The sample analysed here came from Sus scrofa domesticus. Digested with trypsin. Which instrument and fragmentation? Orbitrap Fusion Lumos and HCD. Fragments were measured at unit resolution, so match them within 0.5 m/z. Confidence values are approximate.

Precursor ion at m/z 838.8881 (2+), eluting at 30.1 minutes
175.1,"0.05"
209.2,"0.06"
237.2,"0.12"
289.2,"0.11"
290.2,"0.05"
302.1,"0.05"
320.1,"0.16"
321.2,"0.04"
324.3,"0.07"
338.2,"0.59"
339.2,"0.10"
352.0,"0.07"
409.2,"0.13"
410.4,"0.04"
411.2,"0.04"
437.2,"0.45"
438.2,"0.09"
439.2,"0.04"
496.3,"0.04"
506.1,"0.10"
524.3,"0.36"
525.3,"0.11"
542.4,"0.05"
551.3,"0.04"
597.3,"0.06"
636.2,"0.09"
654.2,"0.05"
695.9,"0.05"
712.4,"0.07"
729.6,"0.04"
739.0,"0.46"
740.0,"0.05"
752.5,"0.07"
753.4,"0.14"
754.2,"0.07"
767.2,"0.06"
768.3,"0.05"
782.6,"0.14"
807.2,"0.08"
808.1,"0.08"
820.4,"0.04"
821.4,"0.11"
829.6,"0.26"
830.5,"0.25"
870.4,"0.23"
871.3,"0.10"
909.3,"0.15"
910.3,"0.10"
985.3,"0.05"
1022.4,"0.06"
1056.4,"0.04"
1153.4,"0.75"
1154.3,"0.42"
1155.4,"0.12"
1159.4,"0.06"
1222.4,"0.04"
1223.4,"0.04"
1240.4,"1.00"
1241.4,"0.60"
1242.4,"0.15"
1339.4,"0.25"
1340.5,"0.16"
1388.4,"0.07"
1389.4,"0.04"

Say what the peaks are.
175.1 [y1] | 597.3 [y4] | 870.4 [y7] | 985.3 [y8] | 1056.4 [y9] | 1153.4 [y10] | 1240.4 [y11] | 1339.4 [y12] | 739.0 [y13²⁺] | 782.6 [y14²⁺] | 338.2 [b3] | 437.2 [b4] | 524.3 [b5] | 807.2 [b8] | 1222.4 [y11-H2O] | 1223.4 [y11-NH3] | 320.1 [b3-H2O] | 506.1 [b5-H2O] | 409.2 [a4] | 496.3 [a5] | 829.6 [prec-H2O²⁺] | 438.2 [b4 M+1] | 525.3 [b5 M+1] | 871.3 [y7 M+1] | 1154.3 [y10 M+1] | 1241.4 [y11 M+1] | 1340.5 [y12 M+1]

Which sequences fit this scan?
  LSHVSPADSGEYVC[+57.0215]R (confidence 0.99)